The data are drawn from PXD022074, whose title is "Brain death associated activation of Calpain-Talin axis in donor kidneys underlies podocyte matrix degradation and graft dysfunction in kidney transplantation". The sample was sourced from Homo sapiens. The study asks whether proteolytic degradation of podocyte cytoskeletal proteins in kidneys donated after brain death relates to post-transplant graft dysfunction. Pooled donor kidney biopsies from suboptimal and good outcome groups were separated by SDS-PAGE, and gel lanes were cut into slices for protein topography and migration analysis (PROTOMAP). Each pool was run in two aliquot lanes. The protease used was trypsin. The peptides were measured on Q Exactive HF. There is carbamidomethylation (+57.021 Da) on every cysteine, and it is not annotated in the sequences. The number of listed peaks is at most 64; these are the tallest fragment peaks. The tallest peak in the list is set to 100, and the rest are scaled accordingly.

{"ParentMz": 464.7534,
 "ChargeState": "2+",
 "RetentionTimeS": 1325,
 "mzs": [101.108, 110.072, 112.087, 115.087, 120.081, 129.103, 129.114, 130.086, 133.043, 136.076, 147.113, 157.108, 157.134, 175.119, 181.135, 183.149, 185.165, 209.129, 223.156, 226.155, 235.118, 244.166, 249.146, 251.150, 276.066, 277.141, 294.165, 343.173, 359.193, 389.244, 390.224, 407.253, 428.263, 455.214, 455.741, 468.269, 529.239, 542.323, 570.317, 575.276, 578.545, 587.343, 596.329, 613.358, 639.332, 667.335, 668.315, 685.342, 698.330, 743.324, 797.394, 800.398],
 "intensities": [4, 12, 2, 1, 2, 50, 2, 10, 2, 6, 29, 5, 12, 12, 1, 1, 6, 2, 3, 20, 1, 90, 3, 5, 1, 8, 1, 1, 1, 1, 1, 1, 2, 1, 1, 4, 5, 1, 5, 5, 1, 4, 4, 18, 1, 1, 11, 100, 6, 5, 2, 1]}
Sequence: RHLYDPK
Probability: 0.99
Modifications: none
Explained intensity: 78%
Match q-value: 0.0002
Peaks accounted for:
imm(K): 101.108
imm(H): 110.072
imm(R-NH3): 112.087
y1-H2O: 129.103
a1: 129.114
y1-NH3: 130.086
imm(Y): 136.076
y1: 147.113
int HL-CO: 223.156
y2-H2O: 226.155
y2: 244.166
int HL: 251.150
b2-NH3: 277.141
b2: 294.165
b5^2+: 343.173
y3: 359.193
b3-H2O: 389.244
b3-NH3: 390.224
b3: 407.253
int HLYD: 529.239
a4: 542.323
b4: 570.317
b5-H2O: 667.335
b5-NH3: 668.315
b5: 685.342